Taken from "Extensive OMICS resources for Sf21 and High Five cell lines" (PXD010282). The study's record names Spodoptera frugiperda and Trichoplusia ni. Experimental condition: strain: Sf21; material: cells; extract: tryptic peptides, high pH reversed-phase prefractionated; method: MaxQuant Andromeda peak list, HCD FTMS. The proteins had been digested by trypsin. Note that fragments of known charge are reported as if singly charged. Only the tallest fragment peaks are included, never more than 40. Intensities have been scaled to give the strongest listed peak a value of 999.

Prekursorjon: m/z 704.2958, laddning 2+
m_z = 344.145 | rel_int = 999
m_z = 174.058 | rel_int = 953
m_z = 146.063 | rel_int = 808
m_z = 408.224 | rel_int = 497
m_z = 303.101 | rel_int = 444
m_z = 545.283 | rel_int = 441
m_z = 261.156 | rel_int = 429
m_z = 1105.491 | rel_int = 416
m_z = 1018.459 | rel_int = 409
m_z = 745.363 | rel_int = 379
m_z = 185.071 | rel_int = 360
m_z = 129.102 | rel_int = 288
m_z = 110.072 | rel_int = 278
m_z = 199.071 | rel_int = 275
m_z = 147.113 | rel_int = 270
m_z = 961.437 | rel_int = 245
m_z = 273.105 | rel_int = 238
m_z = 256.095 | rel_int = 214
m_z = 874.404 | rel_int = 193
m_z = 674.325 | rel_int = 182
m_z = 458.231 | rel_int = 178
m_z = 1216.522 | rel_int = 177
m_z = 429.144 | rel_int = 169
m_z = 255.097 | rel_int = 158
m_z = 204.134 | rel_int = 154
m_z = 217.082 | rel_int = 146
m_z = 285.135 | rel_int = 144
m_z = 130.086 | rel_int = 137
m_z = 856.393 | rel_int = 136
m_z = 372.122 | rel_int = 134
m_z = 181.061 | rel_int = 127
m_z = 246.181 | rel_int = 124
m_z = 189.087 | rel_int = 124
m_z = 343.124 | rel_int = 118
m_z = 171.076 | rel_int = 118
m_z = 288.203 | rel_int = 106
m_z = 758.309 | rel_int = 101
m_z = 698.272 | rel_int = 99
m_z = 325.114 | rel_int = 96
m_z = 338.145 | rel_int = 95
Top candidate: [Acetyl]-MESGSEAEHFGGK
How sure: high
Modified residues: acetylation on the N-terminus | Molecular formula: C58H86N16O23S | Theoretical neutral mass: 1406.5772 Da | Share of listed intensity explained: 72% | Protein: SFRICE_019626 (SFRICE_019626, A0A2H1W1Y5) | Location: 1-13 | Neutral mass: 1406.577 Da
Matched peaks: 147.113 (y1), 204.134 (y2), 261.156 (y3), 408.224 (y4), 545.283 (y5), 674.325 (y6), 745.363 (y7), 874.404 (y8), 961.437 (y9), 1018.459 (y10), 1105.491 (y11), 174.058 (b1), 303.101 (b2), 129.102 (y1-H2O), 130.086 (y1-NH3), 856.393 (y8-H2O), 1216.522 (y12-H2O), 372.122 (b3-H2O), 429.144 (b4-H2O), 146.063 (a1), 189.087 (int. ES-CO), 199.071 (int. ES-H2O), 217.082 (int. ES), 285.135 (int. HF), 338.145 (int. AEH), 110.072 (immonium H)